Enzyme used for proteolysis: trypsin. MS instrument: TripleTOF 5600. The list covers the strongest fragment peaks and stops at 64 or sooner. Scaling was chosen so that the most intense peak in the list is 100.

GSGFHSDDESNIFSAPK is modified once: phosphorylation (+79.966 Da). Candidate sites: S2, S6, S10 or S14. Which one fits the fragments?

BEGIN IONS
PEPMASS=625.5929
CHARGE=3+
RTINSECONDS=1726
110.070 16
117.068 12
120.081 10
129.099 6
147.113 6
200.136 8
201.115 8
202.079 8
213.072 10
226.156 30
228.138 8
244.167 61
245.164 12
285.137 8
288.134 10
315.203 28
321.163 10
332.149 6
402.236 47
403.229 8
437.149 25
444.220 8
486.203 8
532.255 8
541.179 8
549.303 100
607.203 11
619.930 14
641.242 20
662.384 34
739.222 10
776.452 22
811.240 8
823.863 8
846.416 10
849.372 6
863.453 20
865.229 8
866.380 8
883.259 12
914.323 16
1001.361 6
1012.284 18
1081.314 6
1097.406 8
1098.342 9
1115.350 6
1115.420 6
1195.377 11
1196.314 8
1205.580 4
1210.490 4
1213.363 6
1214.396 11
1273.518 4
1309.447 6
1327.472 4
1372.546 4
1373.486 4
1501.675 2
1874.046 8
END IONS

Site: S6. Peptide: GSGFHS[Phospho]DDESNIFSAPK. Compatible with b3 at 202.079 and b5 at 486.203: S6. Not compatible: S2. y8 at 863.453, b8 at 883.259 and b9 at 1012.284 can be explained by S6 but not by S10. Evidence: y4 at 402.236, y5 at 549.303 and y6 at 662.384. Fits S6. Does not fit S14.

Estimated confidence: good
Could also be: GS[Phospho]GFHSDDESNIFSAPK (speculative)
Annotation (top candidate):
110.070,H immonium
117.068,a2
120.081,F immonium
147.113,y1
202.079,b3
226.156,y2-H2O
244.167,y2
315.203,y3
402.236,y4
486.203,b5
549.303,y5
607.203,b11++
662.384,y6
863.453,y8
883.259,b8
914.323,b9-H3PO4
1001.361,b10-H3PO4
1012.284,b9
1081.314,b10-H2O
1115.420,b11-H3PO4
1195.377,b11-H2O
1213.363,b11
1309.447,b12-NH3
1372.546,y12-NH3